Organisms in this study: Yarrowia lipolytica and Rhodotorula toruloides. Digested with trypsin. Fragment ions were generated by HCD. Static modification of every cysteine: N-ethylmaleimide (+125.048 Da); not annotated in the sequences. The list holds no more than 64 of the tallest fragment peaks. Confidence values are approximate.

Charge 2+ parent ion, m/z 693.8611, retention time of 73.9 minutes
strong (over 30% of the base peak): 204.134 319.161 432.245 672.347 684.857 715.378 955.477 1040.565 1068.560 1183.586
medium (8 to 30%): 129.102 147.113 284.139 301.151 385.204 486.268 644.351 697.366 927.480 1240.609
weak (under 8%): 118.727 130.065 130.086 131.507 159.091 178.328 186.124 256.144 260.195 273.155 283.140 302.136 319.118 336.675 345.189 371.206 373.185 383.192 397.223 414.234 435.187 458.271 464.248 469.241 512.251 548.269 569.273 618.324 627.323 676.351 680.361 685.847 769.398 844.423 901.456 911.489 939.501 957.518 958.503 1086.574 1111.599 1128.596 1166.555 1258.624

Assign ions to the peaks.
| m/z | ion |
|---|---|
| 129.102 | y1-18 |
| 130.086 | y1-17 |
| 147.113 | y1 |
| 159.091 | immonium W |
| 186.124 | y2-18 |
| 204.134 | y2 |
| 256.144 | int. WP-28 |
| 284.139 | int. WP |
| 301.151 | y3-18 |
| 302.136 | y3-17 |
| 319.161 | y3 |
| 336.675 | b5^2+ |
| 345.189 | a3 |
| 373.185 | b3 |
| 385.204 | b6^2+ |
| 397.223 | int. LWP |
| 414.234 | y4-18 |
| 432.245 | y4 |
| 458.271 | a4 |
| 469.241 | b4-17 |
| 486.268 | b4 |
| 512.251 | int. PWLD |
| 569.273 | int. PWLDG |
| 618.324 | y5 |
| 644.351 | a5 |
| 672.347 | b5 |
| 684.857 | precursor-18^2+ |
| 697.366 | y6-18 |
| 715.378 | y6 |
| 769.398 | b6 |
| 901.456 | y7 |
| 927.480 | a7 |
| 955.477 | b7 |
| 1040.565 | a8 |
| 1068.560 | b8 |
| 1166.555 | b9-17 |
| 1183.586 | b9 |
| 1240.609 | b10 |

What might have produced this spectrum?
RSELWPWLDGK, probability 0.99

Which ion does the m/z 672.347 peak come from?
Peak m/z 672.347 -> b5: the first 5 residues (RSELW), charge 1+.

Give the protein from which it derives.
3-isopropylmalate dehydratase (Rt10032_c09g3925, A0A511KHR3, Rhodotorula toruloides), residues 722 to 732 (not unique: other genes encoding it, 2).